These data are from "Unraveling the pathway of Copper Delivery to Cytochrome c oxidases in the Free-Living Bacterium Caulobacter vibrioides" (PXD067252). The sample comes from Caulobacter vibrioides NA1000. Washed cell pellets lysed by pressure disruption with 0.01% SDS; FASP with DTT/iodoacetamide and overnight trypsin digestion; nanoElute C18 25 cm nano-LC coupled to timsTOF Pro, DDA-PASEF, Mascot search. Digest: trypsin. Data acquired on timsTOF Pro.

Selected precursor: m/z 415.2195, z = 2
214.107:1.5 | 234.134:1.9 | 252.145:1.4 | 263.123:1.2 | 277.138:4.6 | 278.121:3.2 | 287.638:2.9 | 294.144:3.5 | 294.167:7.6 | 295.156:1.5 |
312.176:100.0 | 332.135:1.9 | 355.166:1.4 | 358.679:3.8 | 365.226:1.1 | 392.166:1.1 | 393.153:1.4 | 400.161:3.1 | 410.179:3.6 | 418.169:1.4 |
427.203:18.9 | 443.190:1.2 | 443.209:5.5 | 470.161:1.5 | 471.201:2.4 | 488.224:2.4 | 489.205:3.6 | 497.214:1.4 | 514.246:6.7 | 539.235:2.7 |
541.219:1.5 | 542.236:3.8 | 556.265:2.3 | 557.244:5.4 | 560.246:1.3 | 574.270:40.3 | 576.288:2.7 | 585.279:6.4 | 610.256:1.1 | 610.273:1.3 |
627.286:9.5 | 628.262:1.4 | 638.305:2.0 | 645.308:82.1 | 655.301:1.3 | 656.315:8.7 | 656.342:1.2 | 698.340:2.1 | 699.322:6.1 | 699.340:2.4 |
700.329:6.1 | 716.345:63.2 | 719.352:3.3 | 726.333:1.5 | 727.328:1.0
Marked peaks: {"312.18": "y2", "427.20": "y3", "574.27": "y4", "287.64": "y4^2", "645.31": "y5", "716.35": "y6", "358.68": "y6^2", "294.17": "y2-H2O", "410.18": "y3-NH3", "556.27": "y4-H2O", "557.24": "y4-NH3", "698.34": "y6-H2O", "699.32": "y6-NH3", "400.16": "internal FDH"}
Proposed peptide: LAAFDHR, 99%
PTMs: none
Calculated mass: 828.4242 Da
Precursor mass error: +0.3 ppm
Share of listed intensity explained: 75%
Bonds covered: 5 of 6
Cleavage: one end was not made by the enzyme
Residues the ladder does not order: H6-R7